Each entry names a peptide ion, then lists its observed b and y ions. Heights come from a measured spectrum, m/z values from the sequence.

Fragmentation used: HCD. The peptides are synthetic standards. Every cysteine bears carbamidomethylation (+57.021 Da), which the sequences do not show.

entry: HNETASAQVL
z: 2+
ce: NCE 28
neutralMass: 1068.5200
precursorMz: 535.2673
|| Mass || height || Annotation ||
|| 132.102 || 87 || y1 ||
|| 231.170 || 265 || y2 ||
|| 252.109 || 23 || b2 ||
|| 277.122 || 3 || b5++ ||
|| 320.638 || 32 || b6++ ||
|| 356.156 || 195 || b7++ ||
|| 359.229 || 15 || y3 ||
|| 381.152 || 14 || b3 ||
|| 420.186 || 150 || b8++ ||
|| 430.266 || 5 || y4 ||
|| 469.720 || 109 || b9++ ||
|| 482.199 || 21 || b4 ||
|| 517.298 || 3 || y5 ||
|| 553.237 || 127 || b5 ||
|| 640.269 || 188 || b6 ||
|| 711.306 || 177 || b7 ||
|| 839.364 || 1000 || b8 ||
|| 938.433 || 90 || b9 ||
$$$$

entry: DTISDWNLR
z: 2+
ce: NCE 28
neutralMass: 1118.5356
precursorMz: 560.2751
|| Mass || height || Annotation ||
|| 175.119 || 30 || y1 ||
|| 217.082 || 161 || b2 ||
|| 288.203 || 18 || y2 ||
|| 330.166 || 26 || b3 ||
|| 352.180 || 3 || y5++ ||
|| 395.696 || 5 || y6++ ||
|| 402.246 || 44 || y3 ||
|| 417.198 || 22 || b4 ||
|| 452.238 || 42 || y7++ ||
|| 532.225 || 3 || b5 ||
|| 588.325 || 178 || y4 ||
|| 703.352 || 213 || y5 ||
|| 718.304 || 3 || b6 ||
|| 790.384 || 1000 || y6 ||
|| 903.468 || 253 || y7 ||
|| 945.431 || 3 || b8 ||
$$$$

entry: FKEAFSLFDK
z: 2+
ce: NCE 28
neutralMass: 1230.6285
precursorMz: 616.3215
|| Mass || height || Annotation ||
|| 147.113 || 270 || y1 ||
|| 262.140 || 77 || y2 ||
|| 276.171 || 447 || b2 ||
|| 405.213 || 256 || b3 ||
|| 409.208 || 128 || y3 ||
|| 476.250 || 126 || b4 ||
|| 522.292 || 59 || y4 ||
|| 542.787 || 383 || y9++ ||
|| 609.324 || 188 || y5 ||
|| 623.319 || 43 || b5 ||
|| 756.393 || 221 || y6 ||
|| 823.435 || 103 || b7 ||
|| 827.430 || 456 || y7 ||
|| 956.472 || 1000 || y8 ||
|| 1085.530 || 66 || b9 ||
$$$$

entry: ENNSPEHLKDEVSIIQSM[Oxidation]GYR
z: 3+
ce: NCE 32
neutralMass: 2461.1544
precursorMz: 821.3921
|| Mass || height || Annotation ||
|| 175.119 || 181 || y1 ||
|| 244.093 || 367 || b2 ||
|| 338.182 || 31 || y2 ||
|| 358.136 || 175 || b3 ||
|| 395.204 || 157 || y3 ||
|| 435.711 || 82 || y7++ ||
|| 445.168 || 142 || b4 ||
|| 542.239 || 152 || y4 ||
|| 582.768 || 76 || b10++ ||
|| 629.271 || 630 || y5 ||
|| 647.289 || 188 || b11++ ||
|| 696.823 || 125 || b12++ ||
|| 757.330 || 1000 || y6 ||
|| 771.385 || 68 || y13++ ||
|| 796.881 || 120 || b14++ ||
|| 808.322 || 122 || b7 ||
|| 870.414 || 912 || y7 ||
|| 896.457 || 75 || y15++ ||
|| 921.406 || 168 || b8 ||
|| 983.498 || 271 || y8 ||
|| 1009.504 || 141 || y17++ ||
|| 1049.501 || 42 || b9 ||
|| 1053.020 || 54 || y18++ ||
|| 1070.530 || 578 || y9 ||
|| 1110.042 || 53 || y19++ ||
|| 1164.528 || 50 || b10 ||
|| 1169.598 || 80 || y10 ||
|| 1293.571 || 75 || b11 ||
|| 1298.641 || 48 || y11 ||
|| 1392.639 || 60 || b12 ||
|| 1413.668 || 85 || y12 ||
$$$$

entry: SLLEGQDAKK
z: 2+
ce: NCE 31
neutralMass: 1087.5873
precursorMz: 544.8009
|| Mass || height || Annotation ||
|| 147.113 || 77 || y1 ||
|| 201.123 || 768 || b2 ||
|| 275.208 || 71 || y2 ||
|| 314.207 || 182 || b3 ||
|| 346.245 || 93 || y3 ||
|| 388.201 || 45 || y7++ ||
|| 443.250 || 48 || b4 ||
|| 444.743 || 510 || y8++ ||
|| 461.272 || 63 || y4 ||
|| 501.285 || 97 || y9++ ||
|| 589.330 || 33 || y5 ||
|| 628.330 || 28 || b6 ||
|| 646.352 || 784 || y6 ||
|| 743.357 || 20 || b7 ||
|| 775.394 || 872 || y7 ||
|| 814.394 || 9 || b8 ||
|| 888.479 || 1000 || y8 ||
$$$$

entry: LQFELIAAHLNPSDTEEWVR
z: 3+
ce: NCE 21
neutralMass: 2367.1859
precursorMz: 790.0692
|| Mass || height || Annotation ||
|| 175.119 || 33 || y1 ||
|| 242.150 || 500 || b2 ||
|| 389.218 || 59 || b3 ||
|| 460.267 || 10 || y3 ||
|| 512.285 || 12 || b9++ ||
|| 518.261 || 48 || b4 ||
|| 559.759 || 126 || y9++ ||
|| 568.827 || 19 || b10++ ||
|| 589.309 || 25 || y4 ||
|| 625.848 || 97 || b11++ ||
|| 631.345 || 50 || b5 ||
|| 717.891 || 13 || b13++ ||
|| 718.352 || 13 || y5 ||
|| 741.852 || 42 || y12++ ||
|| 744.429 || 32 || b6 ||
|| 775.404 || 29 || b14++ ||
|| 777.371 || 70 || y13++ ||
|| 812.889 || 185 || y14++ ||
|| 815.466 || 15 || b7 ||
|| 819.400 || 22 || y6 ||
|| 825.928 || 12 || b15++ ||
|| 869.431 || 174 || y15++ ||
|| 925.973 || 137 || y16++ ||
|| 934.427 || 26 || y7 ||
|| 954.971 || 14 || b17++ ||
|| 990.495 || 215 || y17++ ||
|| 1064.029 || 1000 || y18++ ||
|| 1097.544 || 15 || b19++ ||
|| 1118.511 || 81 || y9 ||
|| 1128.058 || 15 || y19++ ||
|| 1232.554 || 18 || y10 ||
|| 1250.689 || 38 || b11 ||
$$$$